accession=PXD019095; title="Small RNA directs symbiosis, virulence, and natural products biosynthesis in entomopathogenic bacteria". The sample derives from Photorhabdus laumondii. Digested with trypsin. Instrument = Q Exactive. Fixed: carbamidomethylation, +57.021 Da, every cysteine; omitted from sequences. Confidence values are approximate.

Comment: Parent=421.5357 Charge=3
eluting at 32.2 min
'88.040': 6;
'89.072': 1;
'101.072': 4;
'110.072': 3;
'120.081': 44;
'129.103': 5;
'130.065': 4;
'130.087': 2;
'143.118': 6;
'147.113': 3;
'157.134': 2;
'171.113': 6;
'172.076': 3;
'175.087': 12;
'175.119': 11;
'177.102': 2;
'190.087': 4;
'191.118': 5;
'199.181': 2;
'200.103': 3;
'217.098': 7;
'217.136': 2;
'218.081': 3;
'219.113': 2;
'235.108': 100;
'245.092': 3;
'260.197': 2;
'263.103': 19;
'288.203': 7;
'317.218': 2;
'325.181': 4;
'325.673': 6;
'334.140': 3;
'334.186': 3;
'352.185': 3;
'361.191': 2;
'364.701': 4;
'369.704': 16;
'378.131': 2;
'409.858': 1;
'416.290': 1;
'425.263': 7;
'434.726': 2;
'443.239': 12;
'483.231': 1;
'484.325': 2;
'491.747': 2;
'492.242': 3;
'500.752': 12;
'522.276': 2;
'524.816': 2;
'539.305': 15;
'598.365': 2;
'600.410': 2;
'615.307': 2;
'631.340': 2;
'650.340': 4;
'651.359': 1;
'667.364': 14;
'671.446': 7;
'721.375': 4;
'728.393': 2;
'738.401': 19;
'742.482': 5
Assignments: 175.12 (y1 +R); 288.20 (y2 +L); 425.26 (y3 +H); 539.31 (y4 +N); 667.36 (y5 +Q); 334.19 (y5²⁺); 738.40 (y6 +A); 369.70 (y6²⁺); 443.24 (y7²⁺ +F); 500.75 (y8²⁺ +D); 263.10 (b2 +DF); 378.13 (b3 +D); 522.28 (y4-NH3); 650.34 (y5-NH3); 325.67 (y5-NH3²⁺); 721.38 (y6-NH3); 361.19 (y6-NH3²⁺); 434.73 (y7-NH3²⁺); 491.75 (y8-H2O²⁺); 492.24 (y8-NH3²⁺); 245.09 (b2-H2O); 88.04 (a1); 235.11 (a2); 191.12 (internal-FA-CO); 200.10 (internal-AQ); 219.11 (internal-FA); 334.14 (internal-DFA); 101.07 (Imm-Q); 110.07 (Imm-H); 120.08 (Imm-F)
Sequence: DFDFAQNHLR
Estimated probability: 0.99
Modified residues: none; Precursor mass error: +1.0 ppm; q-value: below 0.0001; Protein match: UPF0246 protein plu0566 (plu0566, Q7N8Z3)
Probably co-isolated: VAAAIVGLK (2+), giving 147.11 (y1); 171.11 (b2); 260.20 (y2); 317.22 (y3); 416.29 (y4); 600.41 (y6); 671.45 (y7); 742.48 (y8)